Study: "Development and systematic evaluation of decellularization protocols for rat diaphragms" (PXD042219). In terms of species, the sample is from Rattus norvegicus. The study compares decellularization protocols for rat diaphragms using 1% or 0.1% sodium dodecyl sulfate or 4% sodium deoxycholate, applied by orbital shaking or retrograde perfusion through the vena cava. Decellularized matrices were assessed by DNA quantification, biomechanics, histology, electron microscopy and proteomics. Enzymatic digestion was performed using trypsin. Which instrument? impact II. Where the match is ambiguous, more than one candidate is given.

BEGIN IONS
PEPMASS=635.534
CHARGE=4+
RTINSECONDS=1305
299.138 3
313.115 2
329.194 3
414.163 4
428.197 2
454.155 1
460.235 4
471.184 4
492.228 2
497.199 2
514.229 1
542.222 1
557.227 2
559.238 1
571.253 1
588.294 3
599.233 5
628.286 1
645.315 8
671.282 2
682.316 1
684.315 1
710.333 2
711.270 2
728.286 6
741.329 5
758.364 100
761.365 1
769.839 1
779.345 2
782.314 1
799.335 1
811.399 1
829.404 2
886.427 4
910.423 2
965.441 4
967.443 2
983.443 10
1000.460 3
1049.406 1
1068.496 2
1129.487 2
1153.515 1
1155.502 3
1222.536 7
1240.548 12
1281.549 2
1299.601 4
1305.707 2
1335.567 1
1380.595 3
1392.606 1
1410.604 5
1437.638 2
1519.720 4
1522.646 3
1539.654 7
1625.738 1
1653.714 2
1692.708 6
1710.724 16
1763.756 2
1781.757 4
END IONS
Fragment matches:
329.194	y3
460.235	y4
588.294	y5
645.315	y6
758.364	y7
829.404	y8
886.427	y9
1000.460	y10
983.443	b11
492.228	b11++
1153.515	b13
1240.548	b14
1410.604	b16
1539.654	b17
1653.714	b18
1710.724	b19
1781.757	b20
628.286	y6-NH3
741.329	y7-NH3
1281.549	y13-H2O
769.839	y16-H2O++
313.115	b4-H2O
497.199	b6-H2O
965.441	b11-H2O
1222.536	b14-H2O
1335.567	b15-H2O
1392.606	b16-H2O
1522.646	b17-NH3
1692.708	b19-H2O
1763.756	b20-H2O
299.138	P(ox)GQ internal
414.163	P(ox)GEN internal
471.184	P(ox)GENG internal
542.222	P(ox)GENGA internal
Match: GDTGP(ox)AGPKGEP(ox)GSP(ox)GENGAP(ox)GQMGPR, 0.35 / GDTGPAGP(ox)KGEP(ox)GSP(ox)GENGAP(ox)GQMGPR, 0.05 / other, 0.60
The fragments leave the site open.